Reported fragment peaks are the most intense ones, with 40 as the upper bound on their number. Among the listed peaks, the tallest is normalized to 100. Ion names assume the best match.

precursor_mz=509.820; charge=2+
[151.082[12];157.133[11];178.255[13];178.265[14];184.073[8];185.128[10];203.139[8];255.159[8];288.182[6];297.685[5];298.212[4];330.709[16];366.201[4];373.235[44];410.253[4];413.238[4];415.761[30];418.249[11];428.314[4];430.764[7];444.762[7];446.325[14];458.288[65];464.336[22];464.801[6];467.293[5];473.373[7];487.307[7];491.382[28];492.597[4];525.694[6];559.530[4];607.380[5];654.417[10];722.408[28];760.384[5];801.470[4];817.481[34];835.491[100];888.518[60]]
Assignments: {"185.13": "b2", "298.21": "b3", "413.24": "b4", "654.42": "b6", "817.48": "b7", "888.52": "b8", "444.76": "b8 2+", "157.13": "a2"}
Peptide: ALLDKLYAL-(amid)
Probability: 99%
Mods: amidation on the C-terminus
Molecular formula: C49H83N11O12
Explained intensity: 22%
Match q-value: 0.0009
Protein: U3 small nucleolar ribonucleoprotein protein IMP3 (IMP3, Q9NV31)
Taxon: Homo sapiens
Residues whose order the peaks leave open: A1-L2, K5-L6

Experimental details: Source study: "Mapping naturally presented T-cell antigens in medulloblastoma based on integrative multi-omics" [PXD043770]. The sample analysed here came from Homo sapiens. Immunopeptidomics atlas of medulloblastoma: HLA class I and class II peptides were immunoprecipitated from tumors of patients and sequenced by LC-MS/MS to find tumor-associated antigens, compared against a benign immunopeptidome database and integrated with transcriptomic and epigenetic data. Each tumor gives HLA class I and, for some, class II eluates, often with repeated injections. The sample: material: brain tumor tissue; clinical group: medulloblastoma; extract: HLA class I immunoprecipitation (W6/32). The experiment did not involve protease digestion of the sample. MS instrument: Orbitrap Fusion Lumos | fragmentation: CID.